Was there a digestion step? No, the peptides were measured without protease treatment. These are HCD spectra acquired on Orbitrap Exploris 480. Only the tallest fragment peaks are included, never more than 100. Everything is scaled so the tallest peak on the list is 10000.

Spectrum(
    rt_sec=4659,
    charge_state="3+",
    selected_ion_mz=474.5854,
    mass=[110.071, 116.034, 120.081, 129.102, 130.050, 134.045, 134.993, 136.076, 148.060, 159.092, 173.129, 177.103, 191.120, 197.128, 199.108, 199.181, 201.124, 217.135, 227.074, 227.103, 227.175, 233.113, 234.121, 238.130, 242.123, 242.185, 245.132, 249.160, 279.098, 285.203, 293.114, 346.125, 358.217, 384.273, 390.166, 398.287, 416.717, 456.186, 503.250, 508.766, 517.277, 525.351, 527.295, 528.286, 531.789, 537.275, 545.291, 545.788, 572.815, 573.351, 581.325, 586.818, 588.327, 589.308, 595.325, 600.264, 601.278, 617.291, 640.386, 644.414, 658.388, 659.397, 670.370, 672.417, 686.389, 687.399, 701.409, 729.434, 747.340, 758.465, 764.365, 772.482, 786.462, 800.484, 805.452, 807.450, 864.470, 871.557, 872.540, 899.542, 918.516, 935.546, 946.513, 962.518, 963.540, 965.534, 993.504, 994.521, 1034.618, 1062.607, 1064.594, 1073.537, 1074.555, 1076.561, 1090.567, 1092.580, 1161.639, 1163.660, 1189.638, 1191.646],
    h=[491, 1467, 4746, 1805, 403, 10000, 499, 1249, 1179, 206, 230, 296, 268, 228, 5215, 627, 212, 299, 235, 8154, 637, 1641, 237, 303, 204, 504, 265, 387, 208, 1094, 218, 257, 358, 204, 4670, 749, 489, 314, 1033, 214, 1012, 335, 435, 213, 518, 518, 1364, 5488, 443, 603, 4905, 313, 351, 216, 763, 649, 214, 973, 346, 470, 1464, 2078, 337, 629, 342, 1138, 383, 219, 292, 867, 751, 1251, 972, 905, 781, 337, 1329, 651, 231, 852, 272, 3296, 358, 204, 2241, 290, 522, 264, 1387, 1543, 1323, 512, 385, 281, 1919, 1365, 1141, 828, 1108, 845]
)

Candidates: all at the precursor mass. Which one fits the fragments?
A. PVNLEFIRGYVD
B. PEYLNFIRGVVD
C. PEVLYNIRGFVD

B, which is PEYLNFIRGVVD.

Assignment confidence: secure
Assigned peaks: 116.034 y1-H2O | 120.081 immonium F | 134.045 y1 | 136.076 immonium Y | 199.108 a2 | 227.103 b2 | 233.113 y2 | 293.114 int. EY | 390.166 b3 | 503.250 b4 | 508.766 b8-NH3²⁺ | 517.277 b8²⁺ | 527.295 y5-H2O | 537.275 b9-NH3²⁺ | 545.788 b9²⁺ | 595.325 b10²⁺ | 600.264 b5-NH3 | 617.291 b5 | 658.388 y6 | 747.340 b6-NH3 | 764.365 b6 | 805.452 y7 | 1073.537 b9-NH3 | 1090.567 b9 | 1161.639 a10 | 1189.638 b10